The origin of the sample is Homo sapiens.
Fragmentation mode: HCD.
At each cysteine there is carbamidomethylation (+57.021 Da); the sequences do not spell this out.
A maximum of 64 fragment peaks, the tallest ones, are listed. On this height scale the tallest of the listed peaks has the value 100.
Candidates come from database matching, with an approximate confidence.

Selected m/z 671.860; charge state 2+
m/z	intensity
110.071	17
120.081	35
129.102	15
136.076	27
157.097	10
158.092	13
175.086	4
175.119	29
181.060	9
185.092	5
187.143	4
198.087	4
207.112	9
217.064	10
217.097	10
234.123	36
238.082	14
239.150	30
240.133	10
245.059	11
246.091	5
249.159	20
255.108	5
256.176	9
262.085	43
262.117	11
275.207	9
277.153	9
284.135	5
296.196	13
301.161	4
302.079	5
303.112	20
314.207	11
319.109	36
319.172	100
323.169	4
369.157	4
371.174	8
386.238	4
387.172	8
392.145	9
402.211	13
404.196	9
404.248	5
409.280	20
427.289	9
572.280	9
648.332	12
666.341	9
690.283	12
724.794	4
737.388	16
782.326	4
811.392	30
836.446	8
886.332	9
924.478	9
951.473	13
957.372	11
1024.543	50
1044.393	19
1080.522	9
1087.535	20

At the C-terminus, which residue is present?
R, arginine.

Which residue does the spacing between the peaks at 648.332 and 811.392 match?
The gap amounts to 163.060; the matching residue is tyrosine (Y) at residue mass 163.063.

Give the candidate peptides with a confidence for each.
VRYIYTIDGSR
Probability correct: 0.99
Competing matches: -

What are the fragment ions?
m/z 175.119: y(1)
m/z 319.172: y(3)
m/z 648.332: y(6)
m/z 811.392: y(7)
m/z 924.478: y(8)
m/z 1087.535: y(9)
m/z 256.176: b(2)
m/z 1024.543: b(8)
m/z 158.092: y(1)-NH3
m/z 301.161: y(3)-H2O
m/z 239.150: b(2)-NH3
m/z 402.211: b(3)-NH3
m/z 136.076: imm Y

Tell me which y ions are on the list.
y1, y3, y6, y7, y8 and y9.

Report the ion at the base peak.
m/z 319.172 = y(3); the last 3 residues (GSR), charge 1+.